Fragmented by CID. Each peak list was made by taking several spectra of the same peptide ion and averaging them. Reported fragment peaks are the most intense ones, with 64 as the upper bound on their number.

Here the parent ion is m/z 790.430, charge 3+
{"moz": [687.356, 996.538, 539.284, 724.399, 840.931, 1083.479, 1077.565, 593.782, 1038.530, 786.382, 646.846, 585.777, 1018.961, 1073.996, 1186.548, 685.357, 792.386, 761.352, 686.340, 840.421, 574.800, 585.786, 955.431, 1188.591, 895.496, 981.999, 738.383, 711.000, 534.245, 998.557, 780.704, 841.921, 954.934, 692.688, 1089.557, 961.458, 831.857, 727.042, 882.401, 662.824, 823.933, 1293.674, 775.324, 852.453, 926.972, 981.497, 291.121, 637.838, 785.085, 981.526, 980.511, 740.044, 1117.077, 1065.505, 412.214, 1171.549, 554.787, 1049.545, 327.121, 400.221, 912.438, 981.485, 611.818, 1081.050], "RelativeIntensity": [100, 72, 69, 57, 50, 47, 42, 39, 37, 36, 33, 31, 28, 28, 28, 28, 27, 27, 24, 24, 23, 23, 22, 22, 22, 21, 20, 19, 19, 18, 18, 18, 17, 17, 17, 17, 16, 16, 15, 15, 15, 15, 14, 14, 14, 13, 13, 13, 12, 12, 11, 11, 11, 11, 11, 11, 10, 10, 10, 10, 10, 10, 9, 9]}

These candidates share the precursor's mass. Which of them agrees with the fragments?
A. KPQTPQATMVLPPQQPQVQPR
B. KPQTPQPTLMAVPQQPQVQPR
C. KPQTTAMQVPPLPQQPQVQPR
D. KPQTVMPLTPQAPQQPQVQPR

Choice D (KPQTVMPLTPQAPQQPQVQPR).

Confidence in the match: almost certain, 98%
Identified fragments: {"y12 2+": 687.356, "b9": 996.538, "y9 2+": 539.284, "y6": 724.399, "y9": 1077.565, "b12 2+": 646.846, "b6": 685.357, "y10 2+": 574.800, "b8": 895.496, "b20-NH3 2+": 1089.557, "y7": 852.453, "b17-H2O 2+": 926.972, "b12-H2O 2+": 637.838, "y8 M+1": 981.526, "y8": 980.511, "b19 2+": 1049.545, "y3": 400.221}